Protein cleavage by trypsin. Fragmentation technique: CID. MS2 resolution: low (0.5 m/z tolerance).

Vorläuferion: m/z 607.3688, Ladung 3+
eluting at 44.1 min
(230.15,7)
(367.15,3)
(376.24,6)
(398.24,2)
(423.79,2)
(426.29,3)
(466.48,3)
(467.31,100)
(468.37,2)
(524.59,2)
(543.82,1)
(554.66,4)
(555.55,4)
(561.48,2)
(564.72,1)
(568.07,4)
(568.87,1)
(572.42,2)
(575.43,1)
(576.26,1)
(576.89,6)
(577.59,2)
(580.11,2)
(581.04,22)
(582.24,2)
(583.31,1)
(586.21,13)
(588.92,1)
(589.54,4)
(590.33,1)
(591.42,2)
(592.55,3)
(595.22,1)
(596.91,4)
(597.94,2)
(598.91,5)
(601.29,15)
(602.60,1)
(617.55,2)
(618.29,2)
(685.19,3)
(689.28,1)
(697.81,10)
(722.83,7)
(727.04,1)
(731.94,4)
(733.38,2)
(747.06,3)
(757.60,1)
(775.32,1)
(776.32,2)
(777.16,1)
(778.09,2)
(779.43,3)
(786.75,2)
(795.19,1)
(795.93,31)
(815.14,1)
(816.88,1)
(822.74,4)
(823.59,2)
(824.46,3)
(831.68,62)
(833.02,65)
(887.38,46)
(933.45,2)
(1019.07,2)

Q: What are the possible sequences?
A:
#1 (+229.16)-PVC(+57.02)VSDSLK(+229.16)K(+229.16) (99%)

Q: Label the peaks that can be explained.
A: 376.24: y1; 423.79: y3^2+; 426.29: b2; 467.31: y4^2+; 586.21: b3; 601.29: parent-H2O^3+; 685.19: b4; 697.81: y8^2+; 722.83: b9^2+; 887.38: b6

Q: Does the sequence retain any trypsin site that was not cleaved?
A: 1 skipped, after K9.

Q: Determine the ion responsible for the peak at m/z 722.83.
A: At m/z 722.83 the ion is b9^2+, which denotes the first 9 residues (PVCVSDSLK), charge 2+.